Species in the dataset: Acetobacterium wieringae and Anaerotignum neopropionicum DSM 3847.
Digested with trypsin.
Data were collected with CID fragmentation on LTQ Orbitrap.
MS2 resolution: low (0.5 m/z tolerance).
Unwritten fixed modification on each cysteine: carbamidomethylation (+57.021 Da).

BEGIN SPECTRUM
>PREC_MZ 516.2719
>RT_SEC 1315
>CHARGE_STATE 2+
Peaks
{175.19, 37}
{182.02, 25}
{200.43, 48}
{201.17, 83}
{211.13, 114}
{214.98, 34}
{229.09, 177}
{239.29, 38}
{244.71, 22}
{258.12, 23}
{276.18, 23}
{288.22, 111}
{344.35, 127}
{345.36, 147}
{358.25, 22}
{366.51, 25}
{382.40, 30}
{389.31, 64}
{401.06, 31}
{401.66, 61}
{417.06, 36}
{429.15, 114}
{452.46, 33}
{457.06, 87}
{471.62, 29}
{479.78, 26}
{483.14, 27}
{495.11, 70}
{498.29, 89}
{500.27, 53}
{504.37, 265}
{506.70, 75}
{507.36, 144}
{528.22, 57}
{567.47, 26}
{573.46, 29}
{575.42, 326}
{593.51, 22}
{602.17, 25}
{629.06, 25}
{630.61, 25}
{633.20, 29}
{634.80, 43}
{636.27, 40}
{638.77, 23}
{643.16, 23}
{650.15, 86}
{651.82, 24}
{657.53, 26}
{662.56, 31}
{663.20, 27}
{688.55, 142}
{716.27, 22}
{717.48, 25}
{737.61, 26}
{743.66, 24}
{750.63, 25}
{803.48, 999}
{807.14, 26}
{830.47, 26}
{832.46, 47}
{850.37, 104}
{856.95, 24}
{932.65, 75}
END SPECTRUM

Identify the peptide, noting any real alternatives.
VEDLADTIR (very strong, 99%)

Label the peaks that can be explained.
m/z 803.48: y7
m/z 575.42: y5
m/z 504.37: y4
m/z 229.09: b2
m/z 507.36: p-H2O++
m/z 688.55: y6
m/z 344.35: b3
m/z 211.13: b2-H2O
m/z 288.22: y2
m/z 457.06: b4
m/z 201.17: a2
m/z 932.65: y8
m/z 389.31: y3
m/z 528.22: b5
m/z 175.19: y1